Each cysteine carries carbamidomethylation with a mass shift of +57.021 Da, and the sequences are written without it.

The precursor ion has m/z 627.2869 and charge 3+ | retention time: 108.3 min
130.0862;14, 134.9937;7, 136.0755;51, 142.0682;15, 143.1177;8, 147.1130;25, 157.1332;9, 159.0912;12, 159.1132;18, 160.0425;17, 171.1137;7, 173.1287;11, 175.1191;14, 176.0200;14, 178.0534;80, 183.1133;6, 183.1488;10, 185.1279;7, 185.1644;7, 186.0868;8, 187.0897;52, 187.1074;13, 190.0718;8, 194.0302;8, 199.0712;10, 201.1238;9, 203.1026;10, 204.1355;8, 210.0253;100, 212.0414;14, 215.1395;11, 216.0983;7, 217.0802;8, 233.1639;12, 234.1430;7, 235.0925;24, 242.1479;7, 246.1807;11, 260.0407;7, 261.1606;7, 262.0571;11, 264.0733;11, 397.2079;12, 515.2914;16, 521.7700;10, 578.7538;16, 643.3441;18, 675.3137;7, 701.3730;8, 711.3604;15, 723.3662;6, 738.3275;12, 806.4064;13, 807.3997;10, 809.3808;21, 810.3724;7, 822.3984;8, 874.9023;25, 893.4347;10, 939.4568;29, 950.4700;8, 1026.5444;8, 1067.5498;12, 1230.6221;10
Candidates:
* MMGDSGAYKGTIDCFVK (prob. 0.99)
Modified residues: only the fixed ones
Molecular formula: C80H126N20O26S3
Cleavages seen: 8 of 16
Protein match: Mitochondrial uncoupling protein 1 (PUMP1, O81845)
Position in protein: 242-258
Organism: Arabidopsis thaliana
Annotated peaks: 147.1130 [y1], 246.1807 [y2], 939.4568 [y8], 1067.5498 [y9], 1230.6221 [y10], 723.3662 [y13++], 809.3808 [y15++], 874.9023 [y16++], 130.0862 [y1-NH3], 235.0925 [a2], 216.0983 [internal-SGA], 136.0755 [Imm-Y]

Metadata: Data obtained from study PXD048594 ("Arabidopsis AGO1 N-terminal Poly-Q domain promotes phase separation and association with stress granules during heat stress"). Sample from Arabidopsis thaliana. Enzyme used for proteolysis: trypsin. MS/MS acquired on Q Exactive Plus.